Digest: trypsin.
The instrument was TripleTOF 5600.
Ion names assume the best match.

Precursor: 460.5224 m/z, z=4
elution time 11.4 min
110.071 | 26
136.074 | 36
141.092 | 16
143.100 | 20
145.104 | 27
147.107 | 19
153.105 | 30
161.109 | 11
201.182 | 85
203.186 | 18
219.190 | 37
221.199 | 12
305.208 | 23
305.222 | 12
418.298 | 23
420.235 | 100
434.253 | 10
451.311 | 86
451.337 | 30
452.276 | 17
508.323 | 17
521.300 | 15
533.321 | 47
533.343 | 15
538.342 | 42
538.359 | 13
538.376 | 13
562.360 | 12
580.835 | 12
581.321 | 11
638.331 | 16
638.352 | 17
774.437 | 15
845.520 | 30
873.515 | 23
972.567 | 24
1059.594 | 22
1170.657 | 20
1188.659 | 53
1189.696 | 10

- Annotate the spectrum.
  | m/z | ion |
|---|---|
| 451.311 | y1 +K(itraq8) |
| 538.342 | y2 +S |
| 434.253 | y5^2+ +SEL |
| 533.321 | y7^2+ +VV |
| 420.235 | b1 +(itraq8)-D |
| 774.437 | b4 +RPT |
| 873.515 | b5 +V |
| 972.567 | b6 +V |
| 1059.594 | b7 +S |
| 1188.659 | b8 +E |
| 521.300 | b7-H2O^2+ |
| 1170.657 | b8-H2O |
| 305.208 | intact tag |

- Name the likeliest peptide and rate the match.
    (itraq8)-DRPTVVSELSK(itraq8) | 99%

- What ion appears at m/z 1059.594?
  What appears at m/z 1059.594 is b7, namely the first 7 residues (DRPTVVS), charge 1+.

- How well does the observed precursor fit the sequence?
  The error is -6.4 ppm relative to the theoretical m/z of 460.5253.

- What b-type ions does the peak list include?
  b1, b4, b5, b6, b7 and b8.